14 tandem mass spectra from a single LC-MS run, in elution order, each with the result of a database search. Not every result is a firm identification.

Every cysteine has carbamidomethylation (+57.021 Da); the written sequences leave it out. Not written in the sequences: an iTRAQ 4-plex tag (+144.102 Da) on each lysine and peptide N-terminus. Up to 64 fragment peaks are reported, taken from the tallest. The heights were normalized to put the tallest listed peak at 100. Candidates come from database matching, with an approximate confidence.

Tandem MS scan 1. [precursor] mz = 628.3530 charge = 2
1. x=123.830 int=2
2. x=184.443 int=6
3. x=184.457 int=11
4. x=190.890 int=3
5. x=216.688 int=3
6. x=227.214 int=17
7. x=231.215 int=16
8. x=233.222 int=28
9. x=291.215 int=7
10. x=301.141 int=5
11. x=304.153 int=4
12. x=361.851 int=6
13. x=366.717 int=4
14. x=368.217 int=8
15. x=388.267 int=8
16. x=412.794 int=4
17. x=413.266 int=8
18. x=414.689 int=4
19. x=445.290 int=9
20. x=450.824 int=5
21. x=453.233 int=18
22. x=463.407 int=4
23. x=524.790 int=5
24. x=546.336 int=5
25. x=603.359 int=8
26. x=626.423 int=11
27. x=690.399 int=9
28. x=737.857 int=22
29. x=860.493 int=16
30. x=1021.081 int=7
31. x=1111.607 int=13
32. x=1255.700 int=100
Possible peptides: unidentified

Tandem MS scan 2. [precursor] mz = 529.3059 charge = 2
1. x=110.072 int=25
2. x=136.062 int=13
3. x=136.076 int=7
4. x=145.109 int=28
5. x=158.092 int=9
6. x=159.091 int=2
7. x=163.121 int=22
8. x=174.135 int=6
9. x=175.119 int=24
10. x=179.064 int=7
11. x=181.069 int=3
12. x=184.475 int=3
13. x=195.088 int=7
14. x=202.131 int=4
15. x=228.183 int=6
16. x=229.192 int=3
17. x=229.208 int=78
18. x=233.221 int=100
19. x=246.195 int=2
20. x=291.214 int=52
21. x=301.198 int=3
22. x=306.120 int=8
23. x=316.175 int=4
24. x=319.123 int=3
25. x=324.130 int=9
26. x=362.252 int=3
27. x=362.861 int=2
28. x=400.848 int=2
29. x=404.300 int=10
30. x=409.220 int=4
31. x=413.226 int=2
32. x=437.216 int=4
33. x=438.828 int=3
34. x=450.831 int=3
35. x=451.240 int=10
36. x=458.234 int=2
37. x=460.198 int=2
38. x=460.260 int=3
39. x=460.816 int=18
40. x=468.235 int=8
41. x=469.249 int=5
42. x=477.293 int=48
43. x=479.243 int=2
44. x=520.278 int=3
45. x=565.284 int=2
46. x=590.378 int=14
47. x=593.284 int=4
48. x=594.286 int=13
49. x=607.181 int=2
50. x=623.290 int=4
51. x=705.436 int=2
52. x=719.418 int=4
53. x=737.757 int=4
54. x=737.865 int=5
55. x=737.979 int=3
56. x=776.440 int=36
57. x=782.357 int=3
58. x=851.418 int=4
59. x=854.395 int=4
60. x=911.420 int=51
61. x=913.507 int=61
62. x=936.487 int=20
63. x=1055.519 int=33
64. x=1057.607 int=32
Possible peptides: not identified

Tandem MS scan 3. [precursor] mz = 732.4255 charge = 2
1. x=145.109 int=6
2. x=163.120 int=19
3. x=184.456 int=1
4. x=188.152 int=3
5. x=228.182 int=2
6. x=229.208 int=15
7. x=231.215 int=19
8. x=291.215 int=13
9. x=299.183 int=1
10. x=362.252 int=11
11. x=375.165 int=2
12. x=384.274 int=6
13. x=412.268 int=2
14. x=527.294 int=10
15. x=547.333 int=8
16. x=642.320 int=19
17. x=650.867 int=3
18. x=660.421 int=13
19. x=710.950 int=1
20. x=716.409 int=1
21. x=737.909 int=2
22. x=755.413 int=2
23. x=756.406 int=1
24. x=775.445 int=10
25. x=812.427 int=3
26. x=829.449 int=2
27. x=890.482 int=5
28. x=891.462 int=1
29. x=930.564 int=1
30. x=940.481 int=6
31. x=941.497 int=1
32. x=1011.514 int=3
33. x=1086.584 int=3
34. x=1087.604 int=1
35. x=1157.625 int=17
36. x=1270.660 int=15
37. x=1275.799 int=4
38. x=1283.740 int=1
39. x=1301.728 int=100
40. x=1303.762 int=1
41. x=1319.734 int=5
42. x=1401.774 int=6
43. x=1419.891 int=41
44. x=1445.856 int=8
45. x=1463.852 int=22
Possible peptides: unassigned

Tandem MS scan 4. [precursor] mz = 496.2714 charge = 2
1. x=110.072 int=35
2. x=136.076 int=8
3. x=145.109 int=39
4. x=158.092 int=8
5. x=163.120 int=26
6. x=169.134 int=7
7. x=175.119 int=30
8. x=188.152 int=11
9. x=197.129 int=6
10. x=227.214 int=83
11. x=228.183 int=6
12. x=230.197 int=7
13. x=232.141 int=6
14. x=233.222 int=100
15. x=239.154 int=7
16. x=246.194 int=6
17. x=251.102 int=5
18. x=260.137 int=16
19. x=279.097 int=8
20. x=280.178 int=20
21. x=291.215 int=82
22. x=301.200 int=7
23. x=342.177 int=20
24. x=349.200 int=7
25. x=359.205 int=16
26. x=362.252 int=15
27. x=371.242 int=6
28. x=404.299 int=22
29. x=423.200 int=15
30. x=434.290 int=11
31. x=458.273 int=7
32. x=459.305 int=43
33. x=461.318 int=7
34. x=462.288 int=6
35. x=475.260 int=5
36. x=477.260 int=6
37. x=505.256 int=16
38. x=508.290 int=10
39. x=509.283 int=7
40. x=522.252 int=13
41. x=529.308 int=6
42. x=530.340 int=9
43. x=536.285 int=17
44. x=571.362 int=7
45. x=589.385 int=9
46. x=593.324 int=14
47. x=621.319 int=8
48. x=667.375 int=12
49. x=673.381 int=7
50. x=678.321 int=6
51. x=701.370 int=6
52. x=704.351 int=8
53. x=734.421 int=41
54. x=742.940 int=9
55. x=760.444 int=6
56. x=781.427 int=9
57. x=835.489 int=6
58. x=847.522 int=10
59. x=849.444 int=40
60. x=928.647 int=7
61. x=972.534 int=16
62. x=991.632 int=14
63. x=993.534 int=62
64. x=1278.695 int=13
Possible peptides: no reliable match

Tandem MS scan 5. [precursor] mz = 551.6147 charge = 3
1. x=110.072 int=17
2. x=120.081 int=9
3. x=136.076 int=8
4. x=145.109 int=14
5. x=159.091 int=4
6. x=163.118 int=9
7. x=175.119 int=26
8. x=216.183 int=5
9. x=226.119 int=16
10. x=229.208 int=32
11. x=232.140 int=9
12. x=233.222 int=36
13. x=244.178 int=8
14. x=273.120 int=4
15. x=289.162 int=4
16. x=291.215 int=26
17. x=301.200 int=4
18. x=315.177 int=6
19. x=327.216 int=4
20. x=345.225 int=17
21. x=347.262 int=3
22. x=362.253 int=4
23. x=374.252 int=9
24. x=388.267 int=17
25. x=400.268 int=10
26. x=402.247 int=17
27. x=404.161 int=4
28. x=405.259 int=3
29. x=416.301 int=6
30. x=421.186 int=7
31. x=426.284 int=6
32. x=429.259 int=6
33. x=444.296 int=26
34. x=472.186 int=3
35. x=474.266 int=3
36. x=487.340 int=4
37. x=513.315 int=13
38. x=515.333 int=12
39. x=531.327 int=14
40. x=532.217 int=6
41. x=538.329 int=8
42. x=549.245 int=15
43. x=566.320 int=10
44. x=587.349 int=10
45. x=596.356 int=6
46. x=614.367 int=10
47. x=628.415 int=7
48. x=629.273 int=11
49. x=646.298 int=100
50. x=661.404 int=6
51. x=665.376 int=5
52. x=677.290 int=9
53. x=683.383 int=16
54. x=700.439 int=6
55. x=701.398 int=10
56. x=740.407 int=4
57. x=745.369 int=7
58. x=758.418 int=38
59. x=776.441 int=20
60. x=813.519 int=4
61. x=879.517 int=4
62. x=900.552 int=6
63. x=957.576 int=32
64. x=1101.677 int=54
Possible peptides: not identified
Some peaks fit a peptide that may have been co-isolated: VTVSTSGMVPQMDR, charge 3, m/z 551.28; its peaks: y1 175.119, b2 345.225, y3 421.186, b3 444.296, b4 531.327, y4 549.245, y5 646.298, y6 745.369

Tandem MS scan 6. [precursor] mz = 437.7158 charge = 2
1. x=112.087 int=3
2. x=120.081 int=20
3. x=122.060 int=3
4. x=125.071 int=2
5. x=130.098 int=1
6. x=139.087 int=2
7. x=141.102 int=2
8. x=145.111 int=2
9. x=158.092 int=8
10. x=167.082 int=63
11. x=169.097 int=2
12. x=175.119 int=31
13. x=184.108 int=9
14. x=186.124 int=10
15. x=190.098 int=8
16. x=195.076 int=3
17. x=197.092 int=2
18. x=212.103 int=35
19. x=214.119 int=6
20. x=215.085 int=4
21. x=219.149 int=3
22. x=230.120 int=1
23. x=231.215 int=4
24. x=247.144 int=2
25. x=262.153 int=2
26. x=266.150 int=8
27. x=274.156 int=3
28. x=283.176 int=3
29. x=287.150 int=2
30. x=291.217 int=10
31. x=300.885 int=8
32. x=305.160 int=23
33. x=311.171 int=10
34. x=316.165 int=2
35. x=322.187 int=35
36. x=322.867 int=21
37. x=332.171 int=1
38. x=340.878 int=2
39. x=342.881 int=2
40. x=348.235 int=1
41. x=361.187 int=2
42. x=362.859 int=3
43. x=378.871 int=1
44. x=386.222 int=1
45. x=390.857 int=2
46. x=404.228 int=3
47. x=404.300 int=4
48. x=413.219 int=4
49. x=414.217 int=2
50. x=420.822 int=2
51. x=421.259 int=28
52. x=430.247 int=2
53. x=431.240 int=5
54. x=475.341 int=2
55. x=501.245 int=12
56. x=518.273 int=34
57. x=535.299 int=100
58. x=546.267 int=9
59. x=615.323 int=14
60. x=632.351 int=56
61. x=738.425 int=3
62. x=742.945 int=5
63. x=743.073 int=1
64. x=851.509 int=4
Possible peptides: not identified

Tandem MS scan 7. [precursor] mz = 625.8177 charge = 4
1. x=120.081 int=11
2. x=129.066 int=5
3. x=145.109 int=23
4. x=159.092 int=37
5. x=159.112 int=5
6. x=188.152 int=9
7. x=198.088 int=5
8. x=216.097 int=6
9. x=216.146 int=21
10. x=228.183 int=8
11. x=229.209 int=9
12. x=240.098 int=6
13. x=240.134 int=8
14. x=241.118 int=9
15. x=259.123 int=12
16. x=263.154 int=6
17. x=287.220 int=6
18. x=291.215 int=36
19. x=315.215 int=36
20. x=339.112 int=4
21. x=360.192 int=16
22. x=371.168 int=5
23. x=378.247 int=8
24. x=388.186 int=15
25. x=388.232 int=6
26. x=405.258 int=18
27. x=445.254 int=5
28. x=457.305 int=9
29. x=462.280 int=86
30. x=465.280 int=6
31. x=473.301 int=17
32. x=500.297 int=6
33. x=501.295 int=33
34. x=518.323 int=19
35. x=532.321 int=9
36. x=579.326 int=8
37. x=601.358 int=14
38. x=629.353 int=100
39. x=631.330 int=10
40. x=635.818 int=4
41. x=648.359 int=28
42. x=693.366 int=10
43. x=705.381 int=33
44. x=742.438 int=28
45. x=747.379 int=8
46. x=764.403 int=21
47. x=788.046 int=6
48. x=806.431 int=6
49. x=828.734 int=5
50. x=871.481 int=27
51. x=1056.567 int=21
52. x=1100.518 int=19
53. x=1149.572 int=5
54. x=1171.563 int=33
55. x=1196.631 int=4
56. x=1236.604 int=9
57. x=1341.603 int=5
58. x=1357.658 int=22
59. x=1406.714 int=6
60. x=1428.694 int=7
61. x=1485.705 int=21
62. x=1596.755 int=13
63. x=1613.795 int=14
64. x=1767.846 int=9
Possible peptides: not identified

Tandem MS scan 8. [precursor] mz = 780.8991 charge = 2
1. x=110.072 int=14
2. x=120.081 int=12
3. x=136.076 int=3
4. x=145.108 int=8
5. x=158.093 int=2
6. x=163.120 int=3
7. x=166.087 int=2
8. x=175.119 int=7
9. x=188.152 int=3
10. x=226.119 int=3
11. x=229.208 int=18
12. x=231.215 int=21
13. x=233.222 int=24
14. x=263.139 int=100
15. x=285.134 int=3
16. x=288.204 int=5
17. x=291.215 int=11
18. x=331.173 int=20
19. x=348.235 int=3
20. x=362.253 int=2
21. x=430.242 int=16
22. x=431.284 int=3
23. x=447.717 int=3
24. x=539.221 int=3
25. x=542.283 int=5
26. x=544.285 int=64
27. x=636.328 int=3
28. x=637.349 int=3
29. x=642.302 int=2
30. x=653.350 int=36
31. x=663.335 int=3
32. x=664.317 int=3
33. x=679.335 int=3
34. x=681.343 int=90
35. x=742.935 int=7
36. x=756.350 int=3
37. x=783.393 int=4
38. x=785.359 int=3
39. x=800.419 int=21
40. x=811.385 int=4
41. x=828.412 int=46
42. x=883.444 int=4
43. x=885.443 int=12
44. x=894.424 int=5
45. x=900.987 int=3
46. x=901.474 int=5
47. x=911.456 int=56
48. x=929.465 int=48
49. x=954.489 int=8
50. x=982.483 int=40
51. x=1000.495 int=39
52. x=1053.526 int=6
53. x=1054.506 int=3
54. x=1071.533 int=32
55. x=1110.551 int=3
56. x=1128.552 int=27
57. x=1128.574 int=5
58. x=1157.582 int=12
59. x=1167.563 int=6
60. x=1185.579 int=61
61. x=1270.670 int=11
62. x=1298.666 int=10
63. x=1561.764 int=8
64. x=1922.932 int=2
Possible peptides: unidentified

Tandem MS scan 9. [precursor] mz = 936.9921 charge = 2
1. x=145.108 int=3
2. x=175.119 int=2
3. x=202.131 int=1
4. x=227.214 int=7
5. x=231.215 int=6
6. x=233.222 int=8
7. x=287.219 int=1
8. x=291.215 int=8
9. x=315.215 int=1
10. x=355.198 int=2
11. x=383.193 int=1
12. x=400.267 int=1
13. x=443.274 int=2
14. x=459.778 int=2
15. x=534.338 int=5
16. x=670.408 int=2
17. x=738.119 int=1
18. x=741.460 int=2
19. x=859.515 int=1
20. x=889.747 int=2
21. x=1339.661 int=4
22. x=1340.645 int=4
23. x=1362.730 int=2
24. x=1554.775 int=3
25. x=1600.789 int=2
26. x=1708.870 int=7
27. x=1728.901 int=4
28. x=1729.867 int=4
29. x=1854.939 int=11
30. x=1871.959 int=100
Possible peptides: none found

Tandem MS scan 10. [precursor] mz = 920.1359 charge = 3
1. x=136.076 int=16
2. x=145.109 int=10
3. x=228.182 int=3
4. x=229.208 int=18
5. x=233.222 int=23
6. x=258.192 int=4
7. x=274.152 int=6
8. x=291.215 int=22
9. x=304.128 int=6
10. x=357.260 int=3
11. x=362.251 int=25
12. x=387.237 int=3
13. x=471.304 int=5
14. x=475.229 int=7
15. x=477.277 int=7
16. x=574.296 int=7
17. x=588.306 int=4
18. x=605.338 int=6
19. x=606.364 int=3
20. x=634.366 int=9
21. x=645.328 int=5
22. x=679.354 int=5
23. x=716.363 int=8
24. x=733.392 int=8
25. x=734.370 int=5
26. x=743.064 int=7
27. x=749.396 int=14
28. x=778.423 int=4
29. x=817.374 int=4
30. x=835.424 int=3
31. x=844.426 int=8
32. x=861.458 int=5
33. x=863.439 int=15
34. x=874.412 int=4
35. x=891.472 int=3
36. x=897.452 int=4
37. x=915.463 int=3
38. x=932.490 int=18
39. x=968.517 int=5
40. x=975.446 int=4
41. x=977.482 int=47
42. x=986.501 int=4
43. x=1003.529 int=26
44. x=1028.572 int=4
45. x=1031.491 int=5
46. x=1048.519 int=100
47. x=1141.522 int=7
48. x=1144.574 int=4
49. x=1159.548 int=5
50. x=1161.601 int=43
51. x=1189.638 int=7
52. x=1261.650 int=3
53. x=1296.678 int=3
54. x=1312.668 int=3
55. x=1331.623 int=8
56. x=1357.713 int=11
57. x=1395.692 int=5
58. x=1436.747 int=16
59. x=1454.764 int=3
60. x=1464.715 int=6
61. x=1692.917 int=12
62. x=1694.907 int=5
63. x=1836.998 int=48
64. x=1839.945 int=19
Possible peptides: unassigned

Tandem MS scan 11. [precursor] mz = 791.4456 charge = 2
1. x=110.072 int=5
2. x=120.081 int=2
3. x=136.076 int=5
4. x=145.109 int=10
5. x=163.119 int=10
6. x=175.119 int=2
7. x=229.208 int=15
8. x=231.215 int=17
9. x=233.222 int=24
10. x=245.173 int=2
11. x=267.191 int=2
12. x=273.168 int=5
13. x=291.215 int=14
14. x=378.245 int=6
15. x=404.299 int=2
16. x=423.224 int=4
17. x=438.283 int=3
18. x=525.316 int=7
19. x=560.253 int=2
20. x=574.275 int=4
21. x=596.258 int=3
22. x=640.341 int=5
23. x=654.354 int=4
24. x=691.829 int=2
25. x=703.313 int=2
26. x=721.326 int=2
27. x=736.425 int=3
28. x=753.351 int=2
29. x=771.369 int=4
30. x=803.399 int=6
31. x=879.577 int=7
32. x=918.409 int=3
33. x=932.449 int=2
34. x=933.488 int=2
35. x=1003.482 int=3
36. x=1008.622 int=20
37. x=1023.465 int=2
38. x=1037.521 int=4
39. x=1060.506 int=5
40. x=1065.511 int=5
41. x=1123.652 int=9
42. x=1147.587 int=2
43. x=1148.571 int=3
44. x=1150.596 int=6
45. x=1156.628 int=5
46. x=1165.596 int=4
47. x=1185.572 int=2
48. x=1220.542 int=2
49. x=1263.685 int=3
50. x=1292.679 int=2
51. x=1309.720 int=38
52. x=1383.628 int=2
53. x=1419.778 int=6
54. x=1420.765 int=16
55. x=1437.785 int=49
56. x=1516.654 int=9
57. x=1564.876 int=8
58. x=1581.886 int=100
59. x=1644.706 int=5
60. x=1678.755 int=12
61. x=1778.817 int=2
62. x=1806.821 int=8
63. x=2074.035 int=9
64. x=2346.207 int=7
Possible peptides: unidentified

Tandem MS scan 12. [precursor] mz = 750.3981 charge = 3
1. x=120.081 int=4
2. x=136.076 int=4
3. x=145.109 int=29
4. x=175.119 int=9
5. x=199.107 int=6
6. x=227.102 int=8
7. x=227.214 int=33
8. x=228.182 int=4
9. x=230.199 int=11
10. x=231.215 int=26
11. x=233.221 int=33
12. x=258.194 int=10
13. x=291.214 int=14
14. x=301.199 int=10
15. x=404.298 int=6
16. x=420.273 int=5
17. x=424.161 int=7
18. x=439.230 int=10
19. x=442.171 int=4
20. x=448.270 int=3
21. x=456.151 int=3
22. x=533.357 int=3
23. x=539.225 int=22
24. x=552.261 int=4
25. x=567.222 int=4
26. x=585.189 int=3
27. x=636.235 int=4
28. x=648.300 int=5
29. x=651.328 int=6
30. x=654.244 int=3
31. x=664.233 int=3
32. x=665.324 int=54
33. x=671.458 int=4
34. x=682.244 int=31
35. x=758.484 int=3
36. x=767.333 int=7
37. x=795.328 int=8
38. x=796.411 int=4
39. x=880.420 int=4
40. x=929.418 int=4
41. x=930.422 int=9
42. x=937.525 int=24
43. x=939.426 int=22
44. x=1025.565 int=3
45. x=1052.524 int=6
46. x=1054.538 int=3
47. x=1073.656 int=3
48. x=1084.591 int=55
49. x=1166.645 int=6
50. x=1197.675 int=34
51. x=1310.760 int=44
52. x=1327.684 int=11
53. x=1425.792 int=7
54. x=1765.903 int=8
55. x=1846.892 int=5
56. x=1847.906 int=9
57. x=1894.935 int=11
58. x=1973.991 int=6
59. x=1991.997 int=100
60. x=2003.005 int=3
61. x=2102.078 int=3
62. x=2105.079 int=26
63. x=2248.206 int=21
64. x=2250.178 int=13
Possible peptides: unidentified

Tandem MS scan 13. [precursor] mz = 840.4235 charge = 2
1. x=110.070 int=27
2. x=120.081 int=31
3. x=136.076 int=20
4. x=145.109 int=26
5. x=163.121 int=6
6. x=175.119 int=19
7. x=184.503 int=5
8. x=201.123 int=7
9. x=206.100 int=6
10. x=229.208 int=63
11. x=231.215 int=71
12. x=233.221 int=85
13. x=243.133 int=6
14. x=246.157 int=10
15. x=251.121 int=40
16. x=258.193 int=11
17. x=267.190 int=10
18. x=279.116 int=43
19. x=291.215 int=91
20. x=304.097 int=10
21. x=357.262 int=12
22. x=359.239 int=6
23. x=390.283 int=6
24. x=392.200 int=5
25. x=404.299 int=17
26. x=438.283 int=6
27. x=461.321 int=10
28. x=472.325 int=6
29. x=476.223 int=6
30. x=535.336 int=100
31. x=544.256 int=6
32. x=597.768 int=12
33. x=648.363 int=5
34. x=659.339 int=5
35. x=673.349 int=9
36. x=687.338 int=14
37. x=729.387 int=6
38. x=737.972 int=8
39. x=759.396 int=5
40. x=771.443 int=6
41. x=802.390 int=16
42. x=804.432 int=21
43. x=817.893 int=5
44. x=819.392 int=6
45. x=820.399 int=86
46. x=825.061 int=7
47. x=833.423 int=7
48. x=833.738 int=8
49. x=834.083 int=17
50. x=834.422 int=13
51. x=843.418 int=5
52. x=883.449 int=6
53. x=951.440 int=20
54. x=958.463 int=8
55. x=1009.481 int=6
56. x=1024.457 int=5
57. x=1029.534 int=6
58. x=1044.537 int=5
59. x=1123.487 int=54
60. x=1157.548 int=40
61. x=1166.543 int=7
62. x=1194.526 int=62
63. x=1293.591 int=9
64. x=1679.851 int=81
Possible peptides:
* LVSCSEMGDAVLAAL (80%)
Assigned peaks:
| m/z | ion |
|---|---|
| 145.109 | cleaved tag |
| 258.193 | b1 |
| 304.097 | internal MGD |
| 357.262 | b2 |
| 673.349 | b5-H2O |
| 802.390 | b6-H2O |
| 820.399 | b6 |
| 951.440 | b7 |
| 1123.487 | b9 |
| 1194.526 | b10 |
| 1293.591 | b11 |
| 1679.851 | precursor |

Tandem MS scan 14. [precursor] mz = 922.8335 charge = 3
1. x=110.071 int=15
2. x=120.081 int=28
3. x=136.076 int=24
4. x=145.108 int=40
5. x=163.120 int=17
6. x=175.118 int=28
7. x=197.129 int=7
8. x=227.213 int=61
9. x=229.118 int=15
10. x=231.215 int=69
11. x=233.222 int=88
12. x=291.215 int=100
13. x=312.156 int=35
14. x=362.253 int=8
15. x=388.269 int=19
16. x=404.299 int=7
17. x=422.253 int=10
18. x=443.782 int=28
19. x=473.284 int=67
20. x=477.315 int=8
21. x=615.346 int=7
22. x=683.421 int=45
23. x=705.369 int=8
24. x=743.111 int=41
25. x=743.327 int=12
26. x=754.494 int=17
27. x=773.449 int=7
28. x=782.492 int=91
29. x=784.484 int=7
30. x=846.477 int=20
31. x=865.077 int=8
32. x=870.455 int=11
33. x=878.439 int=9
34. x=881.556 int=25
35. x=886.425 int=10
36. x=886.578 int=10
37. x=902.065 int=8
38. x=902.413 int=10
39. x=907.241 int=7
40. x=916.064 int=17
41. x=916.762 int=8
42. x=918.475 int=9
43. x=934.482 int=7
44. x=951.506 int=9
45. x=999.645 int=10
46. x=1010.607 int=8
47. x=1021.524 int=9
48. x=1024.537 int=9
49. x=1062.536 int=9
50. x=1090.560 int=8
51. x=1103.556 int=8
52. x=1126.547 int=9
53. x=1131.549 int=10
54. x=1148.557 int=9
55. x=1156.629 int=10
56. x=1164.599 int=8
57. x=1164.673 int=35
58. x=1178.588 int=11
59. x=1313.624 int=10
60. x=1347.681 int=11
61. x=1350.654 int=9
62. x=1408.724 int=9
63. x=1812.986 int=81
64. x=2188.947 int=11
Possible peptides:
* SIQPLVVETAISEIQQGDYLM(ox)K (90%)
Modified residues: oxidation on M21
Share of listed intensity explained: 34%
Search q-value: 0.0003
Order taken from the database: S1-Q3, P4-L5, T9-M21
Assigned peaks:
| m/z | ion |
|---|---|
| 136.076 | immonium Y |
| 145.108 | cleaved tag |
| 291.215 | y1 |
| 473.284 | b3 |
| 683.421 | b5 |
| 754.494 | a6 |
| 782.492 | b6 |
| 881.556 | b7 |
| 1010.607 | b8 |
| 1090.560 | y18-NH3^2+ |
| 1164.673 | b10-H2O |

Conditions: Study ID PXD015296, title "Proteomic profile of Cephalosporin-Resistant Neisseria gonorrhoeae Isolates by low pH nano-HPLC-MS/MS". The biological material was derived from Neisseria gonorrhoeae. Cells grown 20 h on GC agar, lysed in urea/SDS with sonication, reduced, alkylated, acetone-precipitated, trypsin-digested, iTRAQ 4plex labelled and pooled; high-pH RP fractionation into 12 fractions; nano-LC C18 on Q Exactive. Sample conditions: material: cells; medium: GC agar; time: 20 h growth; extract: whole-cell lysate, tryptic peptides; itraq channels: reference strain ATCC 49226 (114) and three cephalosporin-resistant clinical isolates (115, 116, 117). Proteins were cut into peptides with trypsin. Source instrument: Q Exactive.